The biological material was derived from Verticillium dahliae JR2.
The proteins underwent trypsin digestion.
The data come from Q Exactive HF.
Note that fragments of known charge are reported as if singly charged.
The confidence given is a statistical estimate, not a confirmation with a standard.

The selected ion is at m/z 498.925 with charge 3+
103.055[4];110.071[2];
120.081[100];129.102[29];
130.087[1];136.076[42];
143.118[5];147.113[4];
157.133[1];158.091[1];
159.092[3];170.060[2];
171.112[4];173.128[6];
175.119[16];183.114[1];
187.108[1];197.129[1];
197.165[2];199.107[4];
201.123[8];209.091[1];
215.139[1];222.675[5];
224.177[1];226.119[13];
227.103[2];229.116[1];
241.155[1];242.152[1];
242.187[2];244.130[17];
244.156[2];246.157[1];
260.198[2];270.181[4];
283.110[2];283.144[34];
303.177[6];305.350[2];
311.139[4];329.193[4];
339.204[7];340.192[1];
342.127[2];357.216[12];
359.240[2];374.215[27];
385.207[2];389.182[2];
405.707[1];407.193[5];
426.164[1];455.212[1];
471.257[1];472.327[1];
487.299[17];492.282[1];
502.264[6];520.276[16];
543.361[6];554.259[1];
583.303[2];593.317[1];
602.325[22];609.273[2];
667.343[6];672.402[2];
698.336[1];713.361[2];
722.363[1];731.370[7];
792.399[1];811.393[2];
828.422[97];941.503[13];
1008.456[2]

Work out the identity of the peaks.
immonium F (120.081), y7+ (828.422), immonium Y (136.076), a2+ (283.144), y3+ (374.215), y5+ (602.325), y4+ (487.299), internal DK (244.130), y1+ (175.119), internal YDKL (520.276), y8+ (941.503), internal DKL (357.216), internal DI-CO (201.123), y6+ (731.370), b5+ (667.343), y2+ (303.177), internal YDK (407.193), internal PE-CO (199.107), b2+ (311.139), y7-NH3+ (811.393), internal PED (342.127), b8+ (1008.456), y6-H2O+ (713.361), internal KL (242.187), internal PE (227.103), y4++ (244.156), y7-H2O++ (405.707), b3+ (426.164), b4+ (554.259), internal PE-H2O (209.091), internal DI (229.116), internal LPED (455.212), y1-NH3+ (158.091), y8++ (471.257)

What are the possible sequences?
  FYDKLPEDIAQR (99%)

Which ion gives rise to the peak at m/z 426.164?
The ion at m/z 426.164 is b3+, corresponding to the first 3 residues (FYD), charge 1+.

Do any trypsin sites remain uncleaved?
The enzyme failed to cut after K4, giving a count of 1.

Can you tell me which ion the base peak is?
The ion immonium F accounts for m/z 120.081: the immonium ion of phenylalanine.

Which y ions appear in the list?
y1, y2, y3, y4, y5, y6, y7 and y8.